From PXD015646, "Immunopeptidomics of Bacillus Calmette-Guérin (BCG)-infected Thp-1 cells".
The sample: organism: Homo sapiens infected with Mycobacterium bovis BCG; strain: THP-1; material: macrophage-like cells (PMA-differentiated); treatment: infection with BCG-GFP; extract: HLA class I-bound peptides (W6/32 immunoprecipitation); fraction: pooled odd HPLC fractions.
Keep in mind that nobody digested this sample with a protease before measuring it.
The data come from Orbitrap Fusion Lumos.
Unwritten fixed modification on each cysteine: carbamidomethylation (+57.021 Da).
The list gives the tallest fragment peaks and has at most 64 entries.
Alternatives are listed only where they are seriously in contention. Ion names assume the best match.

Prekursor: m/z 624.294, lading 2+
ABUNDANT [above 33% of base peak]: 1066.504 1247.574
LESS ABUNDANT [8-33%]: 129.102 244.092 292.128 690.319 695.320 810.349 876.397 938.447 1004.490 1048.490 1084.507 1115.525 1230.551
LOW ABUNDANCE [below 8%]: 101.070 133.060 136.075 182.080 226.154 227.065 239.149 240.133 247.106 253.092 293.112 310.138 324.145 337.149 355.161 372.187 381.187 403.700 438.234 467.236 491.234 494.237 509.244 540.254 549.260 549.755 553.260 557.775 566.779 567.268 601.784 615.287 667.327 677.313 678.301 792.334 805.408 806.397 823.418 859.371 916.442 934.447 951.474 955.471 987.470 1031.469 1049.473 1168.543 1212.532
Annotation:
mz,ion
182.080,y1 +Y
310.138,y2 +Q
438.234,y3 +K
553.260,y4 +D
690.319,y5 +H
876.397,y6 +W
1004.490,y7 +K
566.779,y8++ +Q
244.092,b2 +DQ
372.187,b3 +K
695.320,b5 +WH
810.349,b6 +D
938.447,b7 +K
1066.504,b8 +Q
292.128,y2-H2O
293.112,y2-NH3
337.149,y5-NH3++
859.371,y6-NH3
987.470,y7-NH3
494.237,y7-NH3++
1115.525,y8-NH3
557.775,y8-H2O++
227.065,b2-NH3
355.161,b3-NH3
540.254,b4-H2O
677.313,b5-H2O
678.301,b5-NH3
792.334,b6-H2O
1048.490,b8-H2O
1049.473,b8-NH3
667.327,a5
615.287,prec-H2O++
1247.574,prec
253.092,internal-HD
324.145,internal-WH
381.187,internal-HDK
509.244,internal-HDKQ
567.268,internal-KWHD
101.070,Q immonium
136.075,Y immonium
Assignment: DQKWHDKQY - firm, 99%
Intensity explained: 74%